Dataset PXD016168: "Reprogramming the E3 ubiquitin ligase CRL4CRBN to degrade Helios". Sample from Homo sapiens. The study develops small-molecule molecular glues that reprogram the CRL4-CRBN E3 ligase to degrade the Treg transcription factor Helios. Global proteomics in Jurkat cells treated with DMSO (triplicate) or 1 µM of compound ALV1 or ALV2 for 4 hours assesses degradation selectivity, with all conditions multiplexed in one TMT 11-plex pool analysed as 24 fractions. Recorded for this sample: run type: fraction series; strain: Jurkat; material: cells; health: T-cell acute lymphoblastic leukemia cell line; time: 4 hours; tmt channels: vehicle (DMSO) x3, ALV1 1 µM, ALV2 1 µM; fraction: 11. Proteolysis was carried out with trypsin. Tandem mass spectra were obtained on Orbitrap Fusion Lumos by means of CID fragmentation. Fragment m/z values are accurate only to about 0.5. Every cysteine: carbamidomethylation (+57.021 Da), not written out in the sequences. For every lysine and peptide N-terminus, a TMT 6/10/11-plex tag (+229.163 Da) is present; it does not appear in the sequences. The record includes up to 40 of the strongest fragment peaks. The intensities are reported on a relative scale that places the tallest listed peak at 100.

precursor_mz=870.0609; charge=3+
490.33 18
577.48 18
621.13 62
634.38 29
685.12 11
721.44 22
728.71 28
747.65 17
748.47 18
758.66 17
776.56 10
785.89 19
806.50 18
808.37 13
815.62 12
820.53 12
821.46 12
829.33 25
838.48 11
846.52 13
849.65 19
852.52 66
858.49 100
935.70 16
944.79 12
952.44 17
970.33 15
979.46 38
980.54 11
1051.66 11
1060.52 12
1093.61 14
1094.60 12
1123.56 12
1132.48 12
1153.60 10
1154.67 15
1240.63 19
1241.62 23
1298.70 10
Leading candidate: QAQM[Oxidation]FQNFGGTGGSSGSSGSGSGGGR (confidence 90%)
Elemental formula: C101[13C]4H163N34[15N]O41S
Calculated monoisotopic mass: 2607.1571 Da
Matched intensity: 43%
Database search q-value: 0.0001
Species: Homo sapiens
Observed mass: 2607.161 Da
Order not fixed by the main ion series: Q1-Q6, G9-T11, G12-S14, S15-G16, G19-S20, G21-R26
What each peak is: y6 (490.33); y15(2+) or y7 (577.48); b8(2+) (621.13); y8 (634.38); y18(2+) (685.12); y9 (721.44); y19(2+) (758.66); b13-H2O(2+) (776.56); y10 (808.37); y20(2+) (815.62); b17-H2O(2+) (935.70); b17(2+) (944.79); y12 (952.44); b6 (979.46); b6 isotope (980.54); b7 (1093.61); b7 isotope (1094.60); y15 (1153.60); b8 (1240.63)